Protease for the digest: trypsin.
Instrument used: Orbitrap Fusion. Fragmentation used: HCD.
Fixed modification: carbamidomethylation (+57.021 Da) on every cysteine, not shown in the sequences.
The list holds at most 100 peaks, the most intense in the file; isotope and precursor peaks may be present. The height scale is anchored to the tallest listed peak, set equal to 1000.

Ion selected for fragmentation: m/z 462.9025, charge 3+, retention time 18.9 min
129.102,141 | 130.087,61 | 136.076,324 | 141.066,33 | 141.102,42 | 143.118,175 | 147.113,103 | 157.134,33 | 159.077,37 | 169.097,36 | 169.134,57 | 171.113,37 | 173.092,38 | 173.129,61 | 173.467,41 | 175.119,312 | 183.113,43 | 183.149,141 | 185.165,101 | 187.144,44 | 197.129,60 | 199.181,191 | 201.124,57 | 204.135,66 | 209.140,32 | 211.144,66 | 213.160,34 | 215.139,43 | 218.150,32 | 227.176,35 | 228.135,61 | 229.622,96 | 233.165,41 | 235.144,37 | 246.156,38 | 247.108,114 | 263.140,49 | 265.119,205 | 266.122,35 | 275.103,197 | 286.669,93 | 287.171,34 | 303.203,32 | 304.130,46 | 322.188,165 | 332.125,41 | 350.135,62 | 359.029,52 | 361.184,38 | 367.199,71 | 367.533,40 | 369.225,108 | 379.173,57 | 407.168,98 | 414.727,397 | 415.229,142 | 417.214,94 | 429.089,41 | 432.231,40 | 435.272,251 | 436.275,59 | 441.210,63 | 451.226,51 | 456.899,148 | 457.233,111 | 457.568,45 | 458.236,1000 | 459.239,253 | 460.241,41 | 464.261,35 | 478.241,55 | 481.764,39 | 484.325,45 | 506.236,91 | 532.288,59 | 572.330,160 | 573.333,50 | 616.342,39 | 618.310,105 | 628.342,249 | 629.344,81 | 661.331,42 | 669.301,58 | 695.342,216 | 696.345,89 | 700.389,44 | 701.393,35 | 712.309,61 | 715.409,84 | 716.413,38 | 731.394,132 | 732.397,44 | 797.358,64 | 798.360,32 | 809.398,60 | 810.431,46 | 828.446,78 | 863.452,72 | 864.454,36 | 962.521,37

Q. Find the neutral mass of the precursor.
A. Subtract 1.00728 from the m/z and multiply the result by 3: 1385.686 Da.

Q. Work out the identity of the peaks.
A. y1 175.119; y2 322.188; y3 435.272; y4 572.330; y4 2+ 286.669; y5 700.389; y6 863.452; y6 2+ 432.231; y7 962.521; y7 2+ 481.764; y8 3+ 367.199; b4-H2O 407.168; b5-H2O 506.236; b6-H2O 669.301; b7-H2O 797.358; a2 159.077; precursor-H2O 3+ 456.899; Y immonium 136.076; y4 2+ isotope 287.171; y8 3+ isotope 367.533; y3 isotope 436.275; precursor-H2O 3+ isotope 457.233; precursor-H2O 3+ 2nd isotope 457.568; y4 isotope 573.333; y5 isotope 701.393; b7-H2O isotope 798.360; y6 isotope 864.454

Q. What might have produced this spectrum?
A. EGTHVYQHLFR
Estimated confidence: confident